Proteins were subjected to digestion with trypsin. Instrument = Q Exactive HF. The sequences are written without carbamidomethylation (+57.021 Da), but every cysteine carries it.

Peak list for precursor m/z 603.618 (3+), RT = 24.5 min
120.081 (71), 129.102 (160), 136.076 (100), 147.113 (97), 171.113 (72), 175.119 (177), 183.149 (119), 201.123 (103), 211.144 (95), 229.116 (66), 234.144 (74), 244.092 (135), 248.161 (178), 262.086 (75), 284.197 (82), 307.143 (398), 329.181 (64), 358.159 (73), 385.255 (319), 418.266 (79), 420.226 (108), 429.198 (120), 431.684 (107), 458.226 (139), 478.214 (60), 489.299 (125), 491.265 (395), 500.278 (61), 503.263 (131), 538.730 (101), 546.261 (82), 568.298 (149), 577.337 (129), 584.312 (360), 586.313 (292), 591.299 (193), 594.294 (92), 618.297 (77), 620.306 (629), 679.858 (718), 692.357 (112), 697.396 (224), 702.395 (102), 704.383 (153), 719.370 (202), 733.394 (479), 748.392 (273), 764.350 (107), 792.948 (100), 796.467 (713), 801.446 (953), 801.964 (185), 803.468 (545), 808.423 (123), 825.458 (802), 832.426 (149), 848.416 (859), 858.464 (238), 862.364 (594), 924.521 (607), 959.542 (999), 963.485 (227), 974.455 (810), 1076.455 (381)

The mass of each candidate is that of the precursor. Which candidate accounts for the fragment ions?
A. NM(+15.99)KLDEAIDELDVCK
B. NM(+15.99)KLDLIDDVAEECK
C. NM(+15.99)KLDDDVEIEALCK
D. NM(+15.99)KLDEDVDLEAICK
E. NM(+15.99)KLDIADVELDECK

D, i.e. NM(+15.99)KLDEDVDLEAICK. The counts of b and y ions that match are 5 for A, 5 for B, 11 for C, 14 for D and 5 for E.

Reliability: 99%
Explained peaks: y1 147.113, y2 307.143, y3 420.226, y4 491.265, y5 620.306, y6 733.394, y7 848.416, b2 262.086, b4 503.263, b5 618.297, b7 862.364, b7²⁺ 431.684, b9 1076.455, b9²⁺ 538.730, y1-H2O 129.102, int LDE 358.159, int DLEA 429.198